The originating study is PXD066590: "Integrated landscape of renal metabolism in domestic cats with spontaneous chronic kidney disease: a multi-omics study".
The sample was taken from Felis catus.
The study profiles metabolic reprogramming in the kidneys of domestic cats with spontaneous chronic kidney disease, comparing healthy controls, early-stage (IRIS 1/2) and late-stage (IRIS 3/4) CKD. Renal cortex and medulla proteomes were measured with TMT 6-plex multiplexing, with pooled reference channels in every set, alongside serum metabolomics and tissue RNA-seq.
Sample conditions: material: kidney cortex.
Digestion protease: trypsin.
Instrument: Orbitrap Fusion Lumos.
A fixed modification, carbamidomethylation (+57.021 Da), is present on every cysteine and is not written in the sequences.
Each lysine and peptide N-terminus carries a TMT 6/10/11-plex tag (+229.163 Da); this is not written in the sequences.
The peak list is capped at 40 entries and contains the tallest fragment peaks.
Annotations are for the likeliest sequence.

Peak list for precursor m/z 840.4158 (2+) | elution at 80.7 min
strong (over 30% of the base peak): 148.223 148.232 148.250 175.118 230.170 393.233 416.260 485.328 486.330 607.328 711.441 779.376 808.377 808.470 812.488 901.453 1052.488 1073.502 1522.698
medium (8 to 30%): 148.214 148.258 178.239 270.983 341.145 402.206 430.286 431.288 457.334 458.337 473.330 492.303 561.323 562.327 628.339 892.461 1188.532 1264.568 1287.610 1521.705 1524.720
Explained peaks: 230.170 [cleaved tag], 1073.502 [y9], 779.376 [b5], 175.118 [y1], 901.453 [y7], 416.260 [y3], 607.328 [b3], 393.233 [b1], 1052.488 [b7], 892.461 [b6], 1188.532 [y10], 1264.568 [b9], 341.145 [internal PDQ], 628.339 [y5], 492.303 [b2]
Peptide: YVDGDLCPDQIR - 0.99
Protein: Insulin like growth factor 2 receptor (IGF2R, A0ABI7ZK70); Location: 1459-1470; Species: Felis catus; Precursor neutral mass: 1678.817 Da